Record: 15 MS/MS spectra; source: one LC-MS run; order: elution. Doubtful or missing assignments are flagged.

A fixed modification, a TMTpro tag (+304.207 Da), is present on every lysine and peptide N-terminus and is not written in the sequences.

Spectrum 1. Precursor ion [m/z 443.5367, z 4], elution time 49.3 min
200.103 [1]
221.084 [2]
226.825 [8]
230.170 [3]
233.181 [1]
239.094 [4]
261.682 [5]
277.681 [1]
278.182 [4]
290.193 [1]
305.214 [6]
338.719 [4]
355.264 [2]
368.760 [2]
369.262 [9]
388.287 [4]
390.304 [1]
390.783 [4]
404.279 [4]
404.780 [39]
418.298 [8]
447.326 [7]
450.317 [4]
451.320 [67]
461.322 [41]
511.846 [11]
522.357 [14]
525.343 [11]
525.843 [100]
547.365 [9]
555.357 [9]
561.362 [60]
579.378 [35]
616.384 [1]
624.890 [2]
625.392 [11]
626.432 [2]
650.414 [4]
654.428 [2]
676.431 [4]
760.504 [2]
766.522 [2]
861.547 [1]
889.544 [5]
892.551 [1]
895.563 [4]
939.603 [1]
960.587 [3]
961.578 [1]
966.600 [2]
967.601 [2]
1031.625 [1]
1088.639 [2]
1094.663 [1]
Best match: KALEAAGAK [secure]
Share of listed intensity explained: 74% | Cleavages seen: 8 of 8 | Species: Bdellovibrio bacteriovorus
Identified fragments: 451.320 [y1 +K]; 522.357 [y2 +A]; 261.682 [y2++]; 579.378 [y3 +G]; 290.193 [y3++]; 650.414 [y4 +A]; 369.262 [b1++ +K]; 404.780 [b2++ +A]; 461.322 [b3++ +L]; 525.843 [b4++ +E]; 561.362 [b5++ +A]; 625.392 [b7++ +AG]; 616.384 [b7-H2O++]; 200.103 [int. AAG]; 305.214 [whole tag]

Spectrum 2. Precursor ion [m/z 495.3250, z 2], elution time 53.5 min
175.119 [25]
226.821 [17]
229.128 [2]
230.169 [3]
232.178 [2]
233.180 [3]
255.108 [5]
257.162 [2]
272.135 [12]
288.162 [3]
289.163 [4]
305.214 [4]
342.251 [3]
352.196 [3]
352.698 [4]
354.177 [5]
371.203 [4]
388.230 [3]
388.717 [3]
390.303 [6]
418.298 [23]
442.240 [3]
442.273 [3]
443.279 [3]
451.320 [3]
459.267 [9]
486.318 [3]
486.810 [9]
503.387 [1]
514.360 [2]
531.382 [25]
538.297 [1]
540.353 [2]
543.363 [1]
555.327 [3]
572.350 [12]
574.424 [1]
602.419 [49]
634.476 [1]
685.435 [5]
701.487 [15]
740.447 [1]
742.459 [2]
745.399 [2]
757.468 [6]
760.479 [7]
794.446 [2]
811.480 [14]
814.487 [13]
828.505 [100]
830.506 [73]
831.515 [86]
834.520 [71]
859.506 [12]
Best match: LIAVGGR [outside chance]; else LLAGVGR [outside chance]
Identified fragments, assuming the first: 175.119 [y1 +R]; 289.163 [y3 +GG]; 388.230 [y4 +V]; 459.267 [y5 +A]; 572.350 [y6 +I]; 418.298 [b1 +L]; 531.382 [b2 +I]; 602.419 [b3 +A]; 701.487 [b4 +V]; 272.135 [y3-NH3]; 371.203 [y4-NH3]; 442.240 [y5-NH3]; 555.327 [y6-NH3]; 390.303 [a1]; 503.387 [a2]; 574.424 [a3]; 486.318 [precursor-H2O++]; 486.810 [precursor-NH3++]; 305.214 [whole tag]

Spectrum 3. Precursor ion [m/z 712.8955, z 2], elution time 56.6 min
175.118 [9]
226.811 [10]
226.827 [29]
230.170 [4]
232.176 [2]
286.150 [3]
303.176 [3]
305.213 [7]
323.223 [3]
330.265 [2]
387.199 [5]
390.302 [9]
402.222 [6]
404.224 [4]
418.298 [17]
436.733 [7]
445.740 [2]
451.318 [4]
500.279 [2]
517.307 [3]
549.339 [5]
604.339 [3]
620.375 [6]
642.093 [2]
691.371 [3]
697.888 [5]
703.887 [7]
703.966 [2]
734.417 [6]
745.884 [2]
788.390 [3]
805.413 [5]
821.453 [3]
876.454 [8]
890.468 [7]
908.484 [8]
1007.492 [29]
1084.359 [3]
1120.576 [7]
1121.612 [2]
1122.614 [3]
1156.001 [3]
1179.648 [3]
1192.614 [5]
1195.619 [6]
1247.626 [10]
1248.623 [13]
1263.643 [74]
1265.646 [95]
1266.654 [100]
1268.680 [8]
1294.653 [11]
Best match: LMANSSLTGAR [secure]
Share of listed intensity explained: 27% | Cleavages seen: 9 of 10 | Species: Bdellovibrio bacteriovorus
Identified fragments: 175.118 [y1 +R]; 303.176 [y3 +GA]; 404.224 [y4 +T]; 517.307 [y5 +L]; 604.339 [y6 +S]; 691.371 [y7 +S]; 805.413 [y8 +N]; 876.454 [y9 +A]; 1007.492 [y10 +M]; 418.298 [b1 +L]; 549.339 [b2 +M]; 620.375 [b3 +A]; 734.417 [b4 +N]; 821.453 [b5 +S]; 908.484 [b6 +S]; 1122.614 [b8 +LT]; 286.150 [y3-NH3]; 387.199 [y4-NH3]; 500.279 [y5-NH3]; 788.390 [y8-NH3]; 890.468 [b6-H2O]; 390.302 [a1]; 703.887 [precursor-H2O++]; 305.213 [whole tag]

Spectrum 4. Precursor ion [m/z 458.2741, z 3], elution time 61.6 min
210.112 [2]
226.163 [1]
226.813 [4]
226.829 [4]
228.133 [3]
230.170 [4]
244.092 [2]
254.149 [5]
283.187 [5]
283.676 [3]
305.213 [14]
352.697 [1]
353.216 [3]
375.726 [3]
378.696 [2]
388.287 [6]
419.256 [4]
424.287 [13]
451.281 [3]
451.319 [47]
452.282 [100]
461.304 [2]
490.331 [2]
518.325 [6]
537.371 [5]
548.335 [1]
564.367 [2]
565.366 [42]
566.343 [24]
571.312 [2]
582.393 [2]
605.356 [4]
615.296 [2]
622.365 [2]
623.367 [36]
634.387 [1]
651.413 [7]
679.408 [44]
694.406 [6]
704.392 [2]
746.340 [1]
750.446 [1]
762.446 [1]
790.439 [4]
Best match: FLNAGDK [secure]
Share of listed intensity explained: 84% | Cleavages seen: 6 of 6 | Species: Bdellovibrio bacteriovorus
Identified fragments: 451.319 [y1 +K]; 226.163 [y1++]; 566.343 [y2 +D]; 283.676 [y2++]; 623.367 [y3 +G]; 694.406 [y4 +A]; 452.282 [b1 +F]; 565.366 [b2 +L]; 679.408 [b3 +N]; 750.446 [b4 +A]; 548.335 [y2-H2O]; 605.356 [y3-H2O]; 790.439 [b5-NH3]; 424.287 [a1]; 537.371 [a2]; 651.413 [a3]; 228.133 [int. LN]; 244.092 [int. AGD]; 305.213 [whole tag]

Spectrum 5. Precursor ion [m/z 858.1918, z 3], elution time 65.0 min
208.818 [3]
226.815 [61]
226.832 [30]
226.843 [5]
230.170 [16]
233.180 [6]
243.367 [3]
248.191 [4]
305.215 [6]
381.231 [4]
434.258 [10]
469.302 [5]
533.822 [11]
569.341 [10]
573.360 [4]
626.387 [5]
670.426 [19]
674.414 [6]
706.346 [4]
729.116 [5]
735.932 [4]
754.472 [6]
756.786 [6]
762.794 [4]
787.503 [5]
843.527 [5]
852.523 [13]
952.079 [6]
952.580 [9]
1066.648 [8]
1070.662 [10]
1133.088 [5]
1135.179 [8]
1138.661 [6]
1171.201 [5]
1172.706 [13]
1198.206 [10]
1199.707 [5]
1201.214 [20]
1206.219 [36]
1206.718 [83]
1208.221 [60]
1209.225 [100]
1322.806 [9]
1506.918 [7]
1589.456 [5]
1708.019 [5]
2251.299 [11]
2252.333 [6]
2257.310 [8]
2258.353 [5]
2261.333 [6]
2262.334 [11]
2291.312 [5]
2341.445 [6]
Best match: EKAEALGYKPLATIR [probable]
Share of listed intensity explained: 17% | Cleavages seen: 8 of 14 | Species: Bdellovibrio bacteriovorus
Identified fragments: 670.426 [y6]; 1322.806 [y9 +GYK]; 1506.918 [y11 +AL]; 434.258 [b1 +E]; 469.302 [b3++ +KA]; 1066.648 [b4 +E]; 533.822 [b4++]; 569.341 [b5++ +A]; 735.932 [b8++ +LGY]; 952.079 [b9++ +K]; 1199.707 [b14++]; 852.523 [precursor-NH3+++]; 305.215 [whole tag]; 952.580 [b9++ isotope]

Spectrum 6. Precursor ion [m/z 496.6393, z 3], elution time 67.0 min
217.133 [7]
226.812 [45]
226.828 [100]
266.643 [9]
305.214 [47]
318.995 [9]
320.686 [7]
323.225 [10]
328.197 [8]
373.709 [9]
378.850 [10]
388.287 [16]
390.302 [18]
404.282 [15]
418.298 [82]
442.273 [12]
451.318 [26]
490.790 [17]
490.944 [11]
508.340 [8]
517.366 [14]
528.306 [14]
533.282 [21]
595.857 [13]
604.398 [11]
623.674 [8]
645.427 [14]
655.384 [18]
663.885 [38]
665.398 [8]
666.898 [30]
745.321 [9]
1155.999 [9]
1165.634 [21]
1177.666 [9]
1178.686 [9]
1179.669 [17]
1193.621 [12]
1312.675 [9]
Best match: not identified

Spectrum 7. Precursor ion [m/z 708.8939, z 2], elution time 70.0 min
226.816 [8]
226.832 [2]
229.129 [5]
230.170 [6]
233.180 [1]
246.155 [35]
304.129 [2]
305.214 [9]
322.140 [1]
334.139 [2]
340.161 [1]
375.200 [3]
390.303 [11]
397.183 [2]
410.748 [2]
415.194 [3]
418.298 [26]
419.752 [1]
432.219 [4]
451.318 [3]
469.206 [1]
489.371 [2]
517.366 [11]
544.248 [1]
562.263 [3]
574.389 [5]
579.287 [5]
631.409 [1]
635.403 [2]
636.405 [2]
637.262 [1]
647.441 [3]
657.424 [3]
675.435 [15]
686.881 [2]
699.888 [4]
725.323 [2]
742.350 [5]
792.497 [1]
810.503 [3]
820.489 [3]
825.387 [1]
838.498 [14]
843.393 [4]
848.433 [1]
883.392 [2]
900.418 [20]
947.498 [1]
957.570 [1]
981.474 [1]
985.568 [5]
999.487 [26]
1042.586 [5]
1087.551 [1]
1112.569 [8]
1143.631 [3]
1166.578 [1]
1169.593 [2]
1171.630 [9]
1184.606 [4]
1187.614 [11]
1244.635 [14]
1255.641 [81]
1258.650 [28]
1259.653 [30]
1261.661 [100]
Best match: LVGTYFGEAR [secure]
Share of listed intensity explained: 44% | Cleavages seen: 8 of 9 | Species: Bdellovibrio bacteriovorus
Identified fragments: 246.155 [y2 +AR]; 375.200 [y3 +E]; 432.219 [y4 +G]; 579.287 [y5 +F]; 742.350 [y6 +Y]; 843.393 [y7 +T]; 900.418 [y8 +G]; 999.487 [y9 +V]; 418.298 [b1 +L]; 517.366 [b2 +V]; 574.389 [b3 +G]; 675.435 [b4 +T]; 838.498 [b5 +Y]; 985.568 [b6 +F]; 1042.586 [b7 +G]; 1171.630 [b8 +E]; 229.129 [y2-NH3]; 415.194 [y4-NH3]; 562.263 [y5-NH3]; 725.323 [y6-NH3]; 825.387 [y7-H2O]; 883.392 [y8-NH3]; 981.474 [y9-H2O]; 657.424 [b4-H2O]; 820.489 [b5-H2O]; 390.303 [a1]; 489.371 [a2]; 647.441 [a4]; 810.503 [a5]; 957.570 [a6]; 1143.631 [a8]; 699.888 [precursor-H2O++]; 304.129 [int. GTY-H2O]; 322.140 [int. GTY]; 334.139 [int. FGE]; 469.206 [int. GTYF]; 305.214 [whole tag]

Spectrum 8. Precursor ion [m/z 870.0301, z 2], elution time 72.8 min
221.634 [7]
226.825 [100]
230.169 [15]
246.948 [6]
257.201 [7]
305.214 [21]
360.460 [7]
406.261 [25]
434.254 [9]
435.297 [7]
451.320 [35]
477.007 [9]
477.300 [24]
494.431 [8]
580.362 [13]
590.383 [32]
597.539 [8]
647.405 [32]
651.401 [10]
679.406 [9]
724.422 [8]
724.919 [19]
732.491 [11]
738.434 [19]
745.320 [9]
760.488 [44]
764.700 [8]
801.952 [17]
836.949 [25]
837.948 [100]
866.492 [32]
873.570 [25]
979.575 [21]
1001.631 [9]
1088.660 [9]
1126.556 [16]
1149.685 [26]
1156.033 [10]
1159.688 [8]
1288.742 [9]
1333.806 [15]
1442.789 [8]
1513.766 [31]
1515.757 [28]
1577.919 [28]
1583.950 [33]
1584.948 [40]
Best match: TALGIIQSAEK [secure]
Share of listed intensity explained: 42% | Cleavages seen: 10 of 10 | Species: Bdellovibrio bacteriovorus
Identified fragments: 451.320 [y1 +K]; 580.362 [y2 +E]; 651.401 [y3 +A]; 738.434 [y4 +S]; 866.492 [y5 +Q]; 979.575 [y6 +I]; 1149.685 [y8 +GI]; 1333.806 [y10 +AL]; 406.261 [b1 +T]; 477.300 [b2 +A]; 590.383 [b3 +L]; 647.405 [b4 +G]; 760.488 [b5 +I]; 873.570 [b6 +I]; 1001.631 [b7 +Q]; 1088.660 [b8 +S]; 1159.688 [b9 +A]; 1288.742 [b10 +E]; 732.491 [a5]; 305.214 [whole tag]

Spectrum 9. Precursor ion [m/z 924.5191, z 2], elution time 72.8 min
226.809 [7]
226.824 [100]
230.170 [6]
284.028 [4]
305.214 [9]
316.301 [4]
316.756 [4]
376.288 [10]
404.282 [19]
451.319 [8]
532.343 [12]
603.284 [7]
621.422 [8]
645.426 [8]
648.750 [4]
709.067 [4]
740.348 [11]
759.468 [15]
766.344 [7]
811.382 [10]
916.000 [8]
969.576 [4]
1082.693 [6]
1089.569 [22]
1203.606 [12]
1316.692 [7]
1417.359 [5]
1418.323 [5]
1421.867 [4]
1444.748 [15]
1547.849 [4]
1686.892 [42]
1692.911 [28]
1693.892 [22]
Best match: VQLNPLIYGGGQER [probable]
Share of listed intensity explained: 36% | Cleavages seen: 6 of 13 | Species: Bdellovibrio bacteriovorus
Identified fragments: 603.284 [y6]; 766.344 [y7 +Y]; 1089.569 [y10 +PLI]; 1203.606 [y11 +N]; 1316.692 [y12 +L]; 1444.748 [y13 +Q]; 404.282 [b1 +V]; 532.343 [b2 +Q]; 645.426 [b3 +L]; 759.468 [b4 +N]; 1082.693 [b7 +PLI]; 376.288 [a1]; 916.000 [precursor-NH3++]; 305.214 [whole tag]

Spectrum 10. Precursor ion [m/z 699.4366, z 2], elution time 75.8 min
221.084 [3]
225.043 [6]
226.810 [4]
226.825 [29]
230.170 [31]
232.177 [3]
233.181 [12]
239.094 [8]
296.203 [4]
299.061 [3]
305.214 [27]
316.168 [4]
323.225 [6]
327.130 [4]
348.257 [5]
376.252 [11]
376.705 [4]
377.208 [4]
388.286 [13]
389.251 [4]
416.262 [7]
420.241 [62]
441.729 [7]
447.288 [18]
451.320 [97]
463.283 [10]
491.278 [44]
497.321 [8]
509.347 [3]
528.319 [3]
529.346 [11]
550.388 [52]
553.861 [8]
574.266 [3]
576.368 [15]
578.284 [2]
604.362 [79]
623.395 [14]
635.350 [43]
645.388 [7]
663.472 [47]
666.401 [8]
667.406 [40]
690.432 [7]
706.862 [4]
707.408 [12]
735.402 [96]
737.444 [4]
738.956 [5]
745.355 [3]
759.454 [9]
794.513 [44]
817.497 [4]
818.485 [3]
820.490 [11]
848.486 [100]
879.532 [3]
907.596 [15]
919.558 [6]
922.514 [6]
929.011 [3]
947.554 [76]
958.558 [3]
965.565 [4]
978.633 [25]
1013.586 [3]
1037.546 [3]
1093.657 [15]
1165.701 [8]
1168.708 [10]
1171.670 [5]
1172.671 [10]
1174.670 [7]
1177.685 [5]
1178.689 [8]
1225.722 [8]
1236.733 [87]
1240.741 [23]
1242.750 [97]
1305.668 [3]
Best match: DALMLVK [secure]
Share of listed intensity explained: 55% | Cleavages seen: 6 of 6 | Species: Bdellovibrio bacteriovorus
Identified fragments: 451.320 [y1 +K]; 550.388 [y2 +V]; 663.472 [y3 +L]; 794.513 [y4 +M]; 907.596 [y5 +L]; 978.633 [y6 +A]; 420.241 [b1 +D]; 491.278 [b2 +A]; 604.362 [b3 +L]; 735.402 [b4 +M]; 848.486 [b5 +L]; 947.554 [b6 +V]; 389.251 [y4-NH3++]; 463.283 [a2]; 576.368 [a3]; 707.408 [a4]; 820.490 [a5]; 919.558 [a6]; 690.432 [precursor-H2O++]; 316.168 [int. ALM]; 305.214 [whole tag]

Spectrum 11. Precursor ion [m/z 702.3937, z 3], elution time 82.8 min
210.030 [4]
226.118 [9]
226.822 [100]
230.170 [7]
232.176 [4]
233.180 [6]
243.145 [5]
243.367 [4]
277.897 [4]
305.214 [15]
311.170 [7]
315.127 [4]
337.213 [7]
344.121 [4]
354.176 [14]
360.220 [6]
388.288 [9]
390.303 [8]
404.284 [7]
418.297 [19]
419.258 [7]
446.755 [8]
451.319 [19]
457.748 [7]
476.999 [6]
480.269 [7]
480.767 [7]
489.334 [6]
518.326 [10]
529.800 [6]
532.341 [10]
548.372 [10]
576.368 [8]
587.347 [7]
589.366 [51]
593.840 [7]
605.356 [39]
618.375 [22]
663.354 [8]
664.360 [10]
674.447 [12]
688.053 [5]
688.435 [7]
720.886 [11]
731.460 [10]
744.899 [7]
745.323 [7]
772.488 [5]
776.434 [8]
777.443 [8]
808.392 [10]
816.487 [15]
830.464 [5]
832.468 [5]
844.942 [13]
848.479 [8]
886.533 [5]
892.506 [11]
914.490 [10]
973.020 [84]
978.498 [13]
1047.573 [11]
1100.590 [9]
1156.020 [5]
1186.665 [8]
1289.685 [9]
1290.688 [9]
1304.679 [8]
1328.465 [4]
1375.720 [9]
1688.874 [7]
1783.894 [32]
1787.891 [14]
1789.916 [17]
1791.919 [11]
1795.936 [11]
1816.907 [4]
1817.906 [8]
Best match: NLGVQPTLGIGLNSFDR [favoured]
Identified fragments: 808.392 [y7]; 978.498 [y9 +GI]; 1289.685 [y12 +PTL]; 419.258 [b1 +N]; 532.341 [b2 +L]; 589.366 [b3 +G]; 688.435 [b4 +V]; 816.487 [b5 +Q]; 305.214 [whole tag]; 1290.688 [y12 isotope]

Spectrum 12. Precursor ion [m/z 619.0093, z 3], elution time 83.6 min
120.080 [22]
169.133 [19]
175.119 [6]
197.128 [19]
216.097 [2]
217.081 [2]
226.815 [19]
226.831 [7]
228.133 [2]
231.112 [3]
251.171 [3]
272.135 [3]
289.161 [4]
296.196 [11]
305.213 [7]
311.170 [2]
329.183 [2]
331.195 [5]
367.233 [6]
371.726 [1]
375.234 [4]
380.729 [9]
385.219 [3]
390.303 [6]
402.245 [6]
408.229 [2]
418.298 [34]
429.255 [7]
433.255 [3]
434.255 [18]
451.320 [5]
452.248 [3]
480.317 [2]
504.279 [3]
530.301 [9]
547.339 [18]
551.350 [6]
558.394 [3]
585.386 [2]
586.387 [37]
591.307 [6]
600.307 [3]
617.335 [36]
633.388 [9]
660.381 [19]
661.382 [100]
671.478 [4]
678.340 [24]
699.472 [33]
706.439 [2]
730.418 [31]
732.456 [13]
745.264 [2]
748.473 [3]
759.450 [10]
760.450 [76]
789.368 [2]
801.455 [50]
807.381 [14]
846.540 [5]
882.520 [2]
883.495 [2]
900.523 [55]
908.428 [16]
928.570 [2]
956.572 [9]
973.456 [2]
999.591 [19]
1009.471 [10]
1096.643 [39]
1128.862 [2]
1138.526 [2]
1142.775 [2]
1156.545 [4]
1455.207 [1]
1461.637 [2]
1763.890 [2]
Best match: IPALFTTESSELSR [secure]
Share of listed intensity explained: 26% | Cleavages seen: 11 of 13 | Species: Bdellovibrio bacteriovorus
Identified fragments: 175.119 [y1 +R]; 375.234 [y3 +LS]; 504.279 [y4 +E]; 591.307 [y5 +S]; 678.340 [y6 +S]; 807.381 [y7 +E]; 908.428 [y8 +T]; 1009.471 [y9 +T]; 1156.545 [y10 +F]; 418.298 [b1 +I]; 586.387 [b3 +PA]; 699.472 [b4 +L]; 846.540 [b5 +F]; 789.368 [y7-H2O]; 1138.526 [y10-H2O]; 390.303 [a1]; 558.394 [a3]; 671.478 [a4]; 120.080 [imm(F)]; 305.213 [whole tag]
Looks chimeric with: ELNVPVVALSQLNR (3+, m/z 619.37): 289.161 [y2]; 402.245 [y3]; 530.301 [y4]; 547.339 [b2]; 617.335 [y5]; 661.382 [b3]; 730.418 [y6]; 760.450 [b4]; 801.455 [y7]; 900.523 [y8]; 956.572 [b6]; 999.591 [y9]; 1096.643 [y10]

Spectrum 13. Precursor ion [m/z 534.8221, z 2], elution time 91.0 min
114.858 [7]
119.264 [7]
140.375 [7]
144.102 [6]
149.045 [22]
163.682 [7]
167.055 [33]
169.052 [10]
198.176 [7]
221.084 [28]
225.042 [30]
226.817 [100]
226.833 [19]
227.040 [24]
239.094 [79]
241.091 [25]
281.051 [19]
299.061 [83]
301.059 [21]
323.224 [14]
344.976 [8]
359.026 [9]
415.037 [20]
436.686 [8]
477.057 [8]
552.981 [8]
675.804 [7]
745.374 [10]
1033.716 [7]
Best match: unidentified

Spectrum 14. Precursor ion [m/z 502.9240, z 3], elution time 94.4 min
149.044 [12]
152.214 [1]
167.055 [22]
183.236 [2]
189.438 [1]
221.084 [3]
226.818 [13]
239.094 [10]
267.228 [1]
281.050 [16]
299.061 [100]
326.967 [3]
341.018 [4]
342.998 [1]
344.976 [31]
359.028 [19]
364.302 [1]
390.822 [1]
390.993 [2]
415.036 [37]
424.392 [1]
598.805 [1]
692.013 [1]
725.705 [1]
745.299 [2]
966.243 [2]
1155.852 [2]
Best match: no peptide assigned

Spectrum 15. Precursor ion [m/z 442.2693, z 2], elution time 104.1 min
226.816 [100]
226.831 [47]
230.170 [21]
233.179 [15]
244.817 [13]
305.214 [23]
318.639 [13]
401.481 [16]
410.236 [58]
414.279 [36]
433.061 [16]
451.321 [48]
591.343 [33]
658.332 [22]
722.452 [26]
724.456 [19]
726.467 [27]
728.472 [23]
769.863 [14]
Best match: no confident match

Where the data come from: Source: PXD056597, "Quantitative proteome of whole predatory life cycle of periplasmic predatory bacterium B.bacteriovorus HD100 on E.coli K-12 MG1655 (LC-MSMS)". Source species: Bdellovibrio bacteriovorus HD100. Conditions of this sample: strain: HD100 and K-12 MG1655; material: cell pellet; genotype: wild type; medium: Ca/HEPES buffer. Digestion protease: trypsin. Spectra from Orbitrap Fusion Lumos.